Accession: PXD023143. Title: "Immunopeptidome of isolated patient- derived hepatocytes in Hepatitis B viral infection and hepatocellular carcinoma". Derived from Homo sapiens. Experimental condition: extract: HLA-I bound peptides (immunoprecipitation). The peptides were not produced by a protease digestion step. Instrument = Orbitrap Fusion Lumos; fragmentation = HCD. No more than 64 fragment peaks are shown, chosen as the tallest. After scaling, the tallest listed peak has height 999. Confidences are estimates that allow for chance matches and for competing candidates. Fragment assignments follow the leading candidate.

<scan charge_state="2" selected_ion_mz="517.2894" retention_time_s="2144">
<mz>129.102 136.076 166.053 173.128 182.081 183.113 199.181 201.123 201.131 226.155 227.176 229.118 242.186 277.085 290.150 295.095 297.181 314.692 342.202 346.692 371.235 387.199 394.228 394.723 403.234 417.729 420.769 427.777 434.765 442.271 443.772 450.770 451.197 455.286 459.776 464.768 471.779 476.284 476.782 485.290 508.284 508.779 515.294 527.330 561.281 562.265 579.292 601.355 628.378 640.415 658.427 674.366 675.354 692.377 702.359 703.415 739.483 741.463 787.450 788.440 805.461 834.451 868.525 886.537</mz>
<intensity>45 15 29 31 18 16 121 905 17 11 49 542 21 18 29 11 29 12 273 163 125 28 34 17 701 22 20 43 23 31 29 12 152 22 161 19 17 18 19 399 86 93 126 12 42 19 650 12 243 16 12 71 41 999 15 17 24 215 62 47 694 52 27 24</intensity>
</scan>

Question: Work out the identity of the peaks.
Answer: 166.053 is y1 +M[Oxidation]; 295.095 is y2 +E; 451.197 is y3 +R; 579.292 is y4 +K; 290.150 is y4++; 692.377 is y5 +I; 346.692 is y5++; 805.461 is y6 +I; 403.234 is y6++; 459.776 is y7++ +I; 229.118 is b2 +DI; 342.202 is b3 +I; 455.286 is b4 +I; 739.483 is b6 +KR; 868.525 is b7 +E; 434.765 is b7++; 277.085 is y2-H2O; 387.199 is y3-CH4SO; 515.294 is y4-CH4SO; 561.281 is y4-H2O; 562.265 is y4-NH3; 628.378 is y5-CH4SO; 674.366 is y5-H2O; 675.354 is y5-NH3; 314.692 is y5-CH4SO++; 741.463 is y6-CH4SO; 787.450 is y6-H2O; 788.440 is y6-NH3; 371.235 is y6-CH4SO++; 394.228 is y6-H2O++; 394.723 is y6-NH3++; 427.777 is y7-CH4SO++; 450.770 is y7-H2O++; 201.123 is a2; 485.290 is prec-CH4SO++; 508.284 is prec-H2O++; 508.779 is prec-NH3++; 199.181 is int II-CO; 227.176 is int II; 242.186 is int IK; 527.330 is int IKRE

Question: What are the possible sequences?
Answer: DIIIKREM[Oxidation]
Certainty: 0.99